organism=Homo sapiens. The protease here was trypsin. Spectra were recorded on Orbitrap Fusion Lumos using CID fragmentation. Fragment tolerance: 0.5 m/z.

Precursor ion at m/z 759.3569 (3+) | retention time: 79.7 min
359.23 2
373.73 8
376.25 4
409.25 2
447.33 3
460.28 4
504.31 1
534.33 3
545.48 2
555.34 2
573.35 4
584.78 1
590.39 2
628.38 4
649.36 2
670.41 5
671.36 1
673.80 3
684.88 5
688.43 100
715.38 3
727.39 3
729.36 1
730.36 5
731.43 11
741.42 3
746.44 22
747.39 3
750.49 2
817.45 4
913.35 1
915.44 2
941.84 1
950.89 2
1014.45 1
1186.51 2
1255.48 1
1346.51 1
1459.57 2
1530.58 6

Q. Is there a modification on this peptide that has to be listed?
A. Yes, record acetylation on the N-terminus, oxidation on M1, carbamidomethylation on C3, carbamidomethylation on C11 and a TMT 6/10/11-plex tag on K18.

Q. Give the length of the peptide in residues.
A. 18 amino acid residues.

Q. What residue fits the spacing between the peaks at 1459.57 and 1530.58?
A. Spacing 71.01 -> alanine (A), residue mass 71.04.

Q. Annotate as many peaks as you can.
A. 746.44 y5+; 373.73 y5++; 1530.58 b13+; 730.36 b12++; 817.45 y6+; 376.25 y1+; 534.33 y3+; 747.39 y5+ 13C; 447.33 y2+; 409.25 y6++; 915.44 b16++; 1186.51 b10+; 359.23 y1-NH3+; 950.89 b17++; 1459.57 b12+; 649.36 y4+; 1346.51 b11+; 913.35 b7+

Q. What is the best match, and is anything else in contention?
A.
#1 (+42.01)-M(+15.99)EC(+57.02)PHLSSSVC(+57.02)IAPDSAK(+229.16) | 99%

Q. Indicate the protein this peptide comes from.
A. Ubiquitin carboxyl-terminal hydrolase 3 (USP3, Q9Y6I4), residues 1 to 18.

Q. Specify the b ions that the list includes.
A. b7, b10, b11, b12, b13, b16 and b17.

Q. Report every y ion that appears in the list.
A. y1, y2, y3, y4, y5 and y6.

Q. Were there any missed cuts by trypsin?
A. Count: 0.